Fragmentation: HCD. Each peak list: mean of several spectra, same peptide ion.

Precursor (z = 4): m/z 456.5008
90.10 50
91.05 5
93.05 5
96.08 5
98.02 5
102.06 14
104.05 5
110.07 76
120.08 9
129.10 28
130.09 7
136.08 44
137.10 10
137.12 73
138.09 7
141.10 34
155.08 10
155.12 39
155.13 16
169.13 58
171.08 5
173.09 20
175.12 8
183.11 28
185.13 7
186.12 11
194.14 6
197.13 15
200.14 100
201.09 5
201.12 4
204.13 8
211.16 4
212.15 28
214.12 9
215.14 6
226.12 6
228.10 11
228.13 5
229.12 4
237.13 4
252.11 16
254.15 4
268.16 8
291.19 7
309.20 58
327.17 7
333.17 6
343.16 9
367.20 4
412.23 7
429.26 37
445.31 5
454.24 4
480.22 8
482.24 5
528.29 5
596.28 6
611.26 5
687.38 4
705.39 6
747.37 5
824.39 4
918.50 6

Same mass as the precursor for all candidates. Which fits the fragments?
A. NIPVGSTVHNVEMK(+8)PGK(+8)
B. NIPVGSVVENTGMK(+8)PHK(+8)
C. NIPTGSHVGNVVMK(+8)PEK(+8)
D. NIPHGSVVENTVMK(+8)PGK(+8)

Option: A; peptide: NIPVGSTVHNVEMK(+8)PGK(+8). Count the b and y ions that match: 8 for A, 2 for B, 2 for C and 6 for D.

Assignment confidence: 99%
Ion assignments:
mz,ion
102.06,imm E
104.05,imm M
110.07,imm H
137.12,y1-H2O
155.13,y1
194.14,y2-H2O
200.14,a2
212.15,y2
228.13,b2
254.15,int PVG
291.19,y3-H2O
309.20,y3
343.16,int NVE
445.31,y4
480.22,int HNVE
528.29,y9++
687.38,y6-H2O
705.39,y6
918.50,y8